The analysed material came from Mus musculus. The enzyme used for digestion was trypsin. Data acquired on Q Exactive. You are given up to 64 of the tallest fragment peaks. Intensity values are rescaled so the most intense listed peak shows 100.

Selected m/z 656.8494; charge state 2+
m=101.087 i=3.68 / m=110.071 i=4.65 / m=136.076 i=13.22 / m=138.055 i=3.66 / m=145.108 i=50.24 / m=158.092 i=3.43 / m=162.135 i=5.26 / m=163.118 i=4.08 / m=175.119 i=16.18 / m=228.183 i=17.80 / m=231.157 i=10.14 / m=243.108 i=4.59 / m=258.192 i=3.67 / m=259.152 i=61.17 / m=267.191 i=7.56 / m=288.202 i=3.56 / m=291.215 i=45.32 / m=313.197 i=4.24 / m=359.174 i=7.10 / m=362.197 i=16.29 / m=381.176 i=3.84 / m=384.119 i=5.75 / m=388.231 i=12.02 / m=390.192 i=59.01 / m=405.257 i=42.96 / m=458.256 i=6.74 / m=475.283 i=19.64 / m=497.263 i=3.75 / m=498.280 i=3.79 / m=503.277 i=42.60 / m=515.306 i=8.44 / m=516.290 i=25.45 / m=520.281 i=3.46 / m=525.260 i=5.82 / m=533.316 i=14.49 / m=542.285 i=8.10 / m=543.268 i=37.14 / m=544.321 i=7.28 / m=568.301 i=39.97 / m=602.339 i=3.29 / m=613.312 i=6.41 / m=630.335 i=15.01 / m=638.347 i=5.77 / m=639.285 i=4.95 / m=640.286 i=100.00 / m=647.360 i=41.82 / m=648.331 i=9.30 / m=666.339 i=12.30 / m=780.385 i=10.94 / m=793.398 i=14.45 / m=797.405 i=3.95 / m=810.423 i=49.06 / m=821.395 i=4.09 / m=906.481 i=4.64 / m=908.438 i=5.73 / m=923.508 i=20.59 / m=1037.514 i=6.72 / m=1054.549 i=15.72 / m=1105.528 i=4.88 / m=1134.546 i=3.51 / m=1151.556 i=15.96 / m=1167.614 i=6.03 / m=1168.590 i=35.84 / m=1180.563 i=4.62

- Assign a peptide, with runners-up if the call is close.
  (itraq4)-NMLYNQNK(itraq4), 99%

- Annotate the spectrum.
  y_1 +K(itraq4) 291.215
y_2 +N 405.257
y_3 +Q 533.316
y_4 +N 647.360
y_5 +Y 810.423
y_6 +L 923.508
y_7 +M 1054.549
b_1 +(itraq4)-N 259.152
b_2 +M 390.192
b_3 +L 503.277
b_4 +Y 666.339
b_5 +N 780.385
b_6 +Q 908.438
y_2-NH3 388.231
y_3-H2O 515.306
y_3-NH3 516.290
y_4-NH3 630.335
y_5-NH3 793.398
y_6-NH3 906.481
y_7-NH3 1037.514
a_1 231.157
a_2 362.197
a_3 475.283
a_4 638.347
parent-NH3(2+) 648.331
internal NQ 243.108
imm(Y) 136.076
whole tag 145.108

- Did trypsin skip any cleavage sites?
  Zero missed sites.

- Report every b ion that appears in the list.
  b1, b2, b3, b4, b5 and b6.

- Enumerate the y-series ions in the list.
  y1, y2, y3, y4, y5, y6 and y7.